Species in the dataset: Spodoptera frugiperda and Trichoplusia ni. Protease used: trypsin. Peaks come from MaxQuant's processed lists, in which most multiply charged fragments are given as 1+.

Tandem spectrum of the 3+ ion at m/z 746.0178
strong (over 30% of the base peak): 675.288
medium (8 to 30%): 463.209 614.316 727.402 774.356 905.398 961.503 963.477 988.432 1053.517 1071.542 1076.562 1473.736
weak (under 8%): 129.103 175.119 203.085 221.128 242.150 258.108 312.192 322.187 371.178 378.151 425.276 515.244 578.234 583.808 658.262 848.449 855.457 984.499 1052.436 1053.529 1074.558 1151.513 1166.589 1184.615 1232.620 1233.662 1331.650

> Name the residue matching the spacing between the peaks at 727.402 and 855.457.
Gap: 128.055 | Match: glutamine (Q) | Residue mass: 128.059

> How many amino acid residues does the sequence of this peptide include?
Residues: 18.

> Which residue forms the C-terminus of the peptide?
R, that is, arginine.

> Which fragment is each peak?
175.12 [y1 +R] | 463.21 [y3 +C[+57.0215]Q] | 578.23 [y4 +D] | 675.29 [y5 +P] | 774.36 [y6 +V] | 905.40 [y7 +M] | 1052.44 [y8 +M[+15.9949]] | 515.24 [b4] | 614.32 [b5 +V] | 727.40 [b6 +L] | 855.46 [b7 +Q] | 984.50 [b8 +E] | 1071.54 [b9 +S] | 1184.62 [b10 +L] | 1331.65 [b11 +M[+15.9949]] | 658.26 [y5-NH3] | 988.43 [y8-CH4SO] | 1053.52 [b9-H2O] | 583.81 [b10-H2O 2+] | 242.15 [internal-LQ] | 258.11 [internal-QE] | 378.15 [internal-M[+15.9949]MV]

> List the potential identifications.
KQEEVLQESLM[+15.9949]MVPDC[+57.0215]QR
Certainty: confident

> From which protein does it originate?
Tubulin-specific chaperone A (LOC126910587, A0A9R0DC61, Spodoptera frugiperda), residues 52 to 69; the same sequence is also encoded elsewhere (other genes: 1).

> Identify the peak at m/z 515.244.
At m/z 515.244: b4, corresponding to the first 4 residues (KQEE), charge 1+.

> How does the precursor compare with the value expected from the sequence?
The m/z calculates to 746.0184, so the error is -0.8 ppm.